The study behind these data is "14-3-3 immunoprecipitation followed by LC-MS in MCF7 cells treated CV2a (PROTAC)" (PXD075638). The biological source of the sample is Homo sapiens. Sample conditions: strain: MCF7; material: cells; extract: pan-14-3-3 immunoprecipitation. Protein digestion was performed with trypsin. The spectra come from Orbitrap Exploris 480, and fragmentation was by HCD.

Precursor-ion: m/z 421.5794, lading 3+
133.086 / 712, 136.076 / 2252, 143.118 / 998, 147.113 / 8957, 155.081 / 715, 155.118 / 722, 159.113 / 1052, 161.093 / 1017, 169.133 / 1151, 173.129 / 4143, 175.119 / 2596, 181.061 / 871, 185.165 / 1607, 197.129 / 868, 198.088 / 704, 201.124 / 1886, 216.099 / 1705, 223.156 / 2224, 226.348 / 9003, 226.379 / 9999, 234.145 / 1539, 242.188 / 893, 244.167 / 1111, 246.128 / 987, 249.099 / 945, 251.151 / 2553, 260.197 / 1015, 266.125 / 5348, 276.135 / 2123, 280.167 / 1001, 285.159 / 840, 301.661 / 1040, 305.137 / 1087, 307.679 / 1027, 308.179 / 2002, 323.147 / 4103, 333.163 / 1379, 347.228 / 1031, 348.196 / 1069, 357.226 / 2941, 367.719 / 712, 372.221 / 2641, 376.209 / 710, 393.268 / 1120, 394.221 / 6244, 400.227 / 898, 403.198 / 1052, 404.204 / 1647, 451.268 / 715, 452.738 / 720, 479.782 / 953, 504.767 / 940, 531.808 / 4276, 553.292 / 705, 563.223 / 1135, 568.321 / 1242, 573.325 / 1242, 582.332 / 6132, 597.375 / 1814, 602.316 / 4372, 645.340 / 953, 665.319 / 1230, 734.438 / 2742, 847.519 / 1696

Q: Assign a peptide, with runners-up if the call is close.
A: VTSQLHHLSIK 99%

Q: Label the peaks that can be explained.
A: {"147.113": "y1", "173.129": "a2", "201.124": "b2", "242.188": "y2-H2O", "260.197": "y2", "347.228": "y3", "367.719": "y6++", "451.268": "int HLSI", "479.782": "y8-NH3++", "531.808": "y9++", "573.325": "y10-H2O++", "582.332": "y10++", "597.375": "y5", "734.438": "y6", "847.519": "y7"}

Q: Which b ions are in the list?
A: b2.

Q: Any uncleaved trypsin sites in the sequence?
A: No.